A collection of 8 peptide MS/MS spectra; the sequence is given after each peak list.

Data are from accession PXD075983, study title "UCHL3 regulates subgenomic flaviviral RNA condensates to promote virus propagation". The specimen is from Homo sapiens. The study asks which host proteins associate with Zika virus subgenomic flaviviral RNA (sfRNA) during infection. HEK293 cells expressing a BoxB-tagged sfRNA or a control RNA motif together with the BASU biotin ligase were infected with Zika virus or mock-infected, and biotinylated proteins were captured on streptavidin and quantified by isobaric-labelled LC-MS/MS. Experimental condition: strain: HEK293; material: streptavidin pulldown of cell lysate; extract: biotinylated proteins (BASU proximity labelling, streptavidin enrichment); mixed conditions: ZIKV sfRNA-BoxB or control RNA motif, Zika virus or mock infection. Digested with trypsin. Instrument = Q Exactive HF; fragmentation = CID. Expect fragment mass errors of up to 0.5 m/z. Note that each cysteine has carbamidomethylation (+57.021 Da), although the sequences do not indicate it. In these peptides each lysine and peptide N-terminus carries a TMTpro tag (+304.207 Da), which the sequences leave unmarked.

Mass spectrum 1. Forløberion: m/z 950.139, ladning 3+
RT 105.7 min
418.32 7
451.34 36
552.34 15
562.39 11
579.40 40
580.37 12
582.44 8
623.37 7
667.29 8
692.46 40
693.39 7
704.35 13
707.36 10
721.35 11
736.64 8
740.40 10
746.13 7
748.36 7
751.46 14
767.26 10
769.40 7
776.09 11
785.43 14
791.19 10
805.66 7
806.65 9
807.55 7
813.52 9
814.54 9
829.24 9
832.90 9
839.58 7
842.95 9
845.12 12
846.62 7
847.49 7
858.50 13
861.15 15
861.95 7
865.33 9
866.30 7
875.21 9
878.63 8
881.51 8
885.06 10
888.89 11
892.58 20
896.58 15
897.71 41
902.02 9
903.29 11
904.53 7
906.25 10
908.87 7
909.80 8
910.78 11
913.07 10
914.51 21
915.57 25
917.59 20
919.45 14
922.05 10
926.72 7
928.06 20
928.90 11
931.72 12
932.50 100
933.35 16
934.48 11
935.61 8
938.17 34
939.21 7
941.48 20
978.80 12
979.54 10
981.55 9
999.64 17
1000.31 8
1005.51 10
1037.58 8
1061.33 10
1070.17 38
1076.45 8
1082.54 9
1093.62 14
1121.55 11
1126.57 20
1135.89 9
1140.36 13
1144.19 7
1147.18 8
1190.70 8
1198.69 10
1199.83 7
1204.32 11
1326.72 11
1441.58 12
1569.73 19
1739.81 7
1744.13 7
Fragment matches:
451.34 → y1 +K
579.40 → y2 +Q
692.46 → y3 +L
805.66 → y4 +L
892.58 → y5 +S
979.54 → y6 +S
1093.62 → y8 +GG
704.35 → y12++
751.46 → b4
1082.54 → b7 +DSE
1326.72 → b9 +DE
1441.58 → b10 +D
1569.73 → b12 +GA
785.43 → b12++
878.63 → b14++ +GE
562.39 → y2-NH3
897.71 → b15-H2O++
1070.17 → b19-H2O++
1126.57 → b20-H2O++
1190.70 → b21-H2O++
580.37 → y2 iso1
693.39 → y3 iso1
Likeliest peptide: AFVEDSEDEDGAGEGGSSLLQK (99%)
Theoretical neutral mass: 2847.3907 Da; Share of listed intensity explained: 31%; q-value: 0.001; Order taken from the database: A1-E4, D5-E7, D8-E9, G11-A12, G13-E14

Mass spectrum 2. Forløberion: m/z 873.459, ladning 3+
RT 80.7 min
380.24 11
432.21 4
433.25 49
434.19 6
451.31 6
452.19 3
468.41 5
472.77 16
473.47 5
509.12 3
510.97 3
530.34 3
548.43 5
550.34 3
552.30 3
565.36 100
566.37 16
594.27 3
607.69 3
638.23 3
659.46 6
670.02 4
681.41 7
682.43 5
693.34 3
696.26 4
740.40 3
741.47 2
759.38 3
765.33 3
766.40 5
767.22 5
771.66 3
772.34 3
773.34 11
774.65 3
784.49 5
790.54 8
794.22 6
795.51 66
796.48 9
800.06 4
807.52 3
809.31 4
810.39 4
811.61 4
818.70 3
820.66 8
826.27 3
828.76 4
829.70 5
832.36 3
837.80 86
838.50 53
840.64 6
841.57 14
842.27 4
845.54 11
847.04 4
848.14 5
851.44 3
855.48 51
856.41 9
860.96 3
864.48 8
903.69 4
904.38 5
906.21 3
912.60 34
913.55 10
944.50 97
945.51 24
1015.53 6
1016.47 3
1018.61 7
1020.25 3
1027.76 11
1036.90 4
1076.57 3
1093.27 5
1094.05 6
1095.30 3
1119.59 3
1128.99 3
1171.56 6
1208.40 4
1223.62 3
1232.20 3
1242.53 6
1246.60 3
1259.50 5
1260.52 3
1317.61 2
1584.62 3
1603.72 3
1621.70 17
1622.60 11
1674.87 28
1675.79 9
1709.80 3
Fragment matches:
468.41 → y4
565.36 → y5 +P
693.34 → y6 +Q
790.54 → y7 +P
944.50 → y9 +PG
472.77 → y9++
1015.53 → y10 +A
912.60 → y18++
433.25 → b1 +Q
530.34 → b2 +P
795.51 → b5 +PPA
1246.60 → b9
1603.72 → b13
1674.87 → b14 +A
837.80 → b14++
1027.76 → b18++
451.31 → y4-NH3
434.19 → b1 iso1
566.37 → y5 iso1
796.48 → b5 iso1
945.51 → y9 iso1
1016.47 → y10 iso1
1675.79 → b14 iso1
Likeliest peptide: QPPPAPPEQADGNAPGPQPPPVR (99%)
Theoretical neutral mass: 2617.3573 Da; Share of listed intensity explained: 56%; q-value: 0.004; Order taken from the database: P3-A5, P6-Q9, A10-N13, P15-G16, P20-R23

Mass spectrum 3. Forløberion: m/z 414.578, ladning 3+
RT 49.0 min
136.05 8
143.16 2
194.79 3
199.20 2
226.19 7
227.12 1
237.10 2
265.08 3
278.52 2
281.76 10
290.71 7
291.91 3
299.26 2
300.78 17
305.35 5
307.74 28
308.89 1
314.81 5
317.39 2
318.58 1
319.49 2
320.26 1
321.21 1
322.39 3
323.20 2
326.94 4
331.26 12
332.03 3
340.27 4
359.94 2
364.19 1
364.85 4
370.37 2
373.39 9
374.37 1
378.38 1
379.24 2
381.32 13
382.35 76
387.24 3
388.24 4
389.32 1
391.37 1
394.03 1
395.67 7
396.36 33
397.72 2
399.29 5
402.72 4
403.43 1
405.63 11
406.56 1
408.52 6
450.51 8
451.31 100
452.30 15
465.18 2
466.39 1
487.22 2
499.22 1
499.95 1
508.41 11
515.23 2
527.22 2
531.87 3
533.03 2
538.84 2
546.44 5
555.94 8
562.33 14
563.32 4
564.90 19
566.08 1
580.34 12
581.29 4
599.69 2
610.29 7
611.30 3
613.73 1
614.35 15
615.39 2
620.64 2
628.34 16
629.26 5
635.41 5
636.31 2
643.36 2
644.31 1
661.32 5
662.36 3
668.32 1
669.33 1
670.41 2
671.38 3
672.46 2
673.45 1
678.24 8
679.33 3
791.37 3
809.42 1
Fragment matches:
451.31 → y1 +K
508.41 → y2 +G
580.34 → b3 +M(ox)GA
791.37 → b6 +PGG
562.33 → b3-H2O
563.32 → b3-H2O iso1
581.29 → b3 iso1
Likeliest peptide: M(ox)GAPGGK (90%)
Theoretical neutral mass: 1240.7095 Da; Share of listed intensity explained: 23%; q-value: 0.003; Order taken from the database: M1-A3, P4-G5

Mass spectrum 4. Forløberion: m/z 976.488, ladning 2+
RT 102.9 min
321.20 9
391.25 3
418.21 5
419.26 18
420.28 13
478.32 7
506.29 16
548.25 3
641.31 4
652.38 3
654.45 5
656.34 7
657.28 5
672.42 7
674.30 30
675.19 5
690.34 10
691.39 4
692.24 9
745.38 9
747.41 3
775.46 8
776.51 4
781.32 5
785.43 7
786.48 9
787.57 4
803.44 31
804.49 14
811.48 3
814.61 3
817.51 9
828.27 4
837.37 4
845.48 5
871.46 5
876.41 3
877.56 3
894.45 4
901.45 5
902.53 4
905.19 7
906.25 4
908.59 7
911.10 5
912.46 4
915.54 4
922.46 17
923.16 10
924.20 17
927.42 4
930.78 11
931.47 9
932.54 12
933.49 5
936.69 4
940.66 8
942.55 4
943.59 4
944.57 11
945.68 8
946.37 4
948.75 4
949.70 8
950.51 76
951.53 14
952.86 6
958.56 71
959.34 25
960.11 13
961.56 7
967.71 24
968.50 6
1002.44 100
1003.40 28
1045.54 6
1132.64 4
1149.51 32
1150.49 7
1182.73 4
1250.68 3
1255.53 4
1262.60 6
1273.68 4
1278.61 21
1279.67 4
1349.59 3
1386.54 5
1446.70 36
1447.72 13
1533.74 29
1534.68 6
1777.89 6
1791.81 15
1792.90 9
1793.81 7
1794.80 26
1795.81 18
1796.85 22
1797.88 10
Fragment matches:
674.30 → y5
745.38 → y6 +A
1002.44 → y8 +PC
1149.51 → y9 +F
1262.60 → y10 +L
1349.59 → y11 +S
1446.70 → y12 +P
1533.74 → y13 +S
419.26 → b1 +N
506.29 → b2 +S
690.34 → b4 +PS
803.44 → b5 +L
950.51 → b6 +F
1278.61 → b9 +PCA
1777.89 → b13
656.34 → y5-H2O
672.42 → b4-H2O
785.43 → b5-H2O
786.48 → b5-NH3
932.54 → b6-H2O
391.25 → a1
478.32 → a2
775.46 → a5
922.46 → a6
1250.68 → a9
967.71 → precursor-H2O++
675.19 → y5 iso1
691.39 → b4 iso1
787.57 → b5-NH3 iso1
804.49 → b5 iso1
951.53 → b6 iso1
1003.40 → y8 iso1
1150.49 → y9 iso1
1279.67 → b9 iso1
1447.72 → y12 iso1
1534.68 → y13 iso1
Likeliest peptide: NSPSLFPCAPLCER (99%)
Theoretical neutral mass: 1950.9616 Da; Share of listed intensity explained: 54%; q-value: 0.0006; Order taken from the database: P7-C8, P10-E13

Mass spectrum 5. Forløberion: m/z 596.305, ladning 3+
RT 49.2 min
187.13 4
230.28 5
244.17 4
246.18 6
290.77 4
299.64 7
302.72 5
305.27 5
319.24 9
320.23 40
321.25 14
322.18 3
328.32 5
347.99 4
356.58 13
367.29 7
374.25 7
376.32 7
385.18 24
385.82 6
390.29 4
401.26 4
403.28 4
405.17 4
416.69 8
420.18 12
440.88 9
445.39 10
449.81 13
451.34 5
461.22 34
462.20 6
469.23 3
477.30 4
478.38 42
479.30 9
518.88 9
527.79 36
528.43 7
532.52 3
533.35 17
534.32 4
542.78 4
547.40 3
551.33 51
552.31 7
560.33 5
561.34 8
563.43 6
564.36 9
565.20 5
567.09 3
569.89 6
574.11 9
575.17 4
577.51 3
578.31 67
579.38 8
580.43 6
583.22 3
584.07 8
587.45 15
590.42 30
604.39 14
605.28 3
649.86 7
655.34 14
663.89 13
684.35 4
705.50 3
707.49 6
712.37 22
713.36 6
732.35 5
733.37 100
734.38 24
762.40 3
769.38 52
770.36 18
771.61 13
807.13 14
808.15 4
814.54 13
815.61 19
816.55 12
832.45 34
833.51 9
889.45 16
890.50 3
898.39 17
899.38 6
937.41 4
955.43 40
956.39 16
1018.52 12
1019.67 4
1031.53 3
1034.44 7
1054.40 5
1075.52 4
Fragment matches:
246.18 → y2 +AR
374.25 → y3 +Q
461.22 → y4 +S
655.34 → y6 +GH
712.37 → y7 +G
356.58 → y7++
769.38 → y8 +G
385.18 → y8++
898.39 → y9 +E
449.81 → y9++
955.43 → y10 +G
478.38 → y10++
1054.40 → y11 +V
527.79 → y11++
684.35 → y14++ +LAE
420.18 → b1 +D
533.35 → b2 +L
604.39 → b3 +A
733.37 → b4 +E
832.45 → b5 +V
889.45 → b6 +G
445.39 → b6++
1018.52 → b7 +E
1075.52 → b8 +G
663.89 → b11++ +GGH
707.49 → b12++ +S
771.61 → b13++ +Q
807.13 → b14++ +A
440.88 → y9-H2O++
518.88 → y11-H2O++
814.54 → b5-H2O
319.24 → y10+++ or y6-H2O++
590.42 → precursor-H2O+++
462.20 → y4 iso1
534.32 → b2 iso1
605.28 → b3 iso1
713.36 → y7 iso1
734.38 → b4 iso1
770.36 → y8 iso1
833.51 → b5 iso1
890.50 → b6 iso1
899.38 → y9 iso1
956.39 → y10 iso1
1019.67 → b7 iso1
Likeliest peptide: DLAEVGEGGGHSQAR (99%)
Theoretical neutral mass: 1785.8930 Da; Share of listed intensity explained: 62%; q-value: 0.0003; Order taken from the database: G10-H11

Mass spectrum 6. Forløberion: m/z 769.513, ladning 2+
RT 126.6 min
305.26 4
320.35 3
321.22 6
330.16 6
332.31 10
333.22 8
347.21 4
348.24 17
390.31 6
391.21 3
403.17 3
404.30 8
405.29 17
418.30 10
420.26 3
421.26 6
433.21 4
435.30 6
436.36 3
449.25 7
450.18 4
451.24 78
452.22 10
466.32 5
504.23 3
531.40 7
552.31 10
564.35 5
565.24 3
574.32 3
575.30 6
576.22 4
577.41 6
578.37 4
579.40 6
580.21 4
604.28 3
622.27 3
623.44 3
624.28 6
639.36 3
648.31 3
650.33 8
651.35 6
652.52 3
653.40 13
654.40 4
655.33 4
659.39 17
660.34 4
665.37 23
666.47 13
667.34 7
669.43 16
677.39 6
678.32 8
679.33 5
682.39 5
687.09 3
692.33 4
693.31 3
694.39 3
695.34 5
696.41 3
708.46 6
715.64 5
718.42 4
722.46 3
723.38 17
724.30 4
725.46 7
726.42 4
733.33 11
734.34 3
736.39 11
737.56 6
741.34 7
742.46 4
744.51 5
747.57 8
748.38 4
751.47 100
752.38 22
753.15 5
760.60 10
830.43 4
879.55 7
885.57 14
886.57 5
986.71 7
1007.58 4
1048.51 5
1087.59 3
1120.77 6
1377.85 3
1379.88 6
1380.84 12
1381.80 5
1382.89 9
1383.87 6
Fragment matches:
451.24 → y1 +K
552.31 → y2 +T
653.40 → y3 +T
879.55 → y5 +LL
1007.58 → y6 +Q
1120.77 → y7 +L
418.30 → b1 +L
531.40 → b2 +L
659.39 → b3 +Q
885.57 → b5 +LL
986.71 → b6 +T
1087.59 → b7 +T
390.31 → a1
744.51 → a4
760.60 → precursor-H2O++
452.22 → y1 iso1
654.40 → y3 iso1
660.34 → b3 iso1
886.57 → b5 iso1
Likeliest peptide: LLQLLTTK (95%)
Theoretical neutral mass: 1537.0100 Da; Share of listed intensity explained: 27%; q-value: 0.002; Order taken from the database: none

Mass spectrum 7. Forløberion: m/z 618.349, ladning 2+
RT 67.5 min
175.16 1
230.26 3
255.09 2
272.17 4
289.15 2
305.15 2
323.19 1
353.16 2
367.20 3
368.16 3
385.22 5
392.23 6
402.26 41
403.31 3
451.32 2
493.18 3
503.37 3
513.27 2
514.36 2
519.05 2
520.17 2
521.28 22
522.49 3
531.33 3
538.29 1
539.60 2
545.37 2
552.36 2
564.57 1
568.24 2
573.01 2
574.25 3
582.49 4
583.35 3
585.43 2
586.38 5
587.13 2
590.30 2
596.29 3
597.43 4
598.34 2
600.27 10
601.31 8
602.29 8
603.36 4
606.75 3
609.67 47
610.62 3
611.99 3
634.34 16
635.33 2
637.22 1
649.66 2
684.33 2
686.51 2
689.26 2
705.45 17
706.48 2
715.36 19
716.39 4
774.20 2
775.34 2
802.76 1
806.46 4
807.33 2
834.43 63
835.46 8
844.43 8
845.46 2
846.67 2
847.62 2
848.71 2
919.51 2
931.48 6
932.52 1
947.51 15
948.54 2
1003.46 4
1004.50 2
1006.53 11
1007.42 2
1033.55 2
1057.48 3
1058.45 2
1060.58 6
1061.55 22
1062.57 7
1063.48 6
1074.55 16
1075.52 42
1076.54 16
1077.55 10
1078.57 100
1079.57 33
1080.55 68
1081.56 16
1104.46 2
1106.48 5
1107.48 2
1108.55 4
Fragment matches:
402.26 → y3 +LNR
531.33 → y4 +E
715.36 → y6 +IA
844.43 → y7 +E
392.23 → b1 +S
521.28 → b2 +E
634.34 → b3 +I
705.45 → b4 +A
834.43 → b5 +E
947.51 → b6 +L
1061.55 → b7 +N
272.17 → y2-NH3
385.22 → y3-NH3
513.27 → y4-H2O
503.37 → b2-H2O
493.18 → a2
806.46 → a5
1033.55 → a7
609.67 → precursor-H2O++
403.31 → y3 iso1
635.33 → b3 iso1
706.48 → b4 iso1
716.39 → y6 iso1
835.46 → b5 iso1
845.46 → y7 iso1
948.54 → b6 iso1
1062.57 → b7 iso1
Likeliest peptide: SEIAELNR (99%)
Theoretical neutral mass: 1234.6842 Da; Share of listed intensity explained: 40%; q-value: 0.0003; Order taken from the database: none

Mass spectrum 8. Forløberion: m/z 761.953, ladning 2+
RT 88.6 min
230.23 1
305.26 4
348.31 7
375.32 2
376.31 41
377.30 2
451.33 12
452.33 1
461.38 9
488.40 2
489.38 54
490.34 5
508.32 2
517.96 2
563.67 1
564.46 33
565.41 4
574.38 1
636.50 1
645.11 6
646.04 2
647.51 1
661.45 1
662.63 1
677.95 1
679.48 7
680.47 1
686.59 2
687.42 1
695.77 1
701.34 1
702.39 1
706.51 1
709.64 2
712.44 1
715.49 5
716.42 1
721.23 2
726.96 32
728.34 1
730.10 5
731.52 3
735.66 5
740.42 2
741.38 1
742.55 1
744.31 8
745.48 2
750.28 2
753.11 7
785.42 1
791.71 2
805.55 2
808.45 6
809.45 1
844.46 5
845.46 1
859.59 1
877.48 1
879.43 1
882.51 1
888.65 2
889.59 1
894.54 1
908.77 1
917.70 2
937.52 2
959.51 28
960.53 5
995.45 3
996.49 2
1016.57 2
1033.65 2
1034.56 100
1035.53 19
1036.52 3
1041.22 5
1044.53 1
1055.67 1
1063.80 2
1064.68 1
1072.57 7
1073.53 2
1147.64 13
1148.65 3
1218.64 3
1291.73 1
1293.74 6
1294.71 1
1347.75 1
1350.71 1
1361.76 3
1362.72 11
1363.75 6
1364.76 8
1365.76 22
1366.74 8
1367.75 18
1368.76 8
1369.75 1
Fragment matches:
451.33 → y1 +K
564.46 → y2 +L
679.48 → y3 +D
808.45 → y4 +E
1034.56 → y6 +PE
1147.64 → y7 +I
376.31 → b1 +A
489.38 → b2 +I
715.49 → b4 +PE
844.46 → b5 +E
959.51 → b6 +D
1072.57 → b7 +L
1016.57 → y6-H2O
348.31 → a1
461.38 → a2
753.11 → precursor-H2O++
377.30 → b1 iso1
452.33 → y1 iso1
490.34 → b2 iso1
565.41 → y2 iso1
680.47 → y3 iso1
716.42 → b4 iso1
809.45 → y4 iso1
845.46 → b5 iso1
960.53 → b6 iso1
1035.53 → y6 iso1
1073.53 → b7 iso1
1148.65 → y7 iso1
Likeliest peptide: AIPEEDLK (99%)
Theoretical neutral mass: 1521.8900 Da; Share of listed intensity explained: 62%; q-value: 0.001; Order taken from the database: P3-E4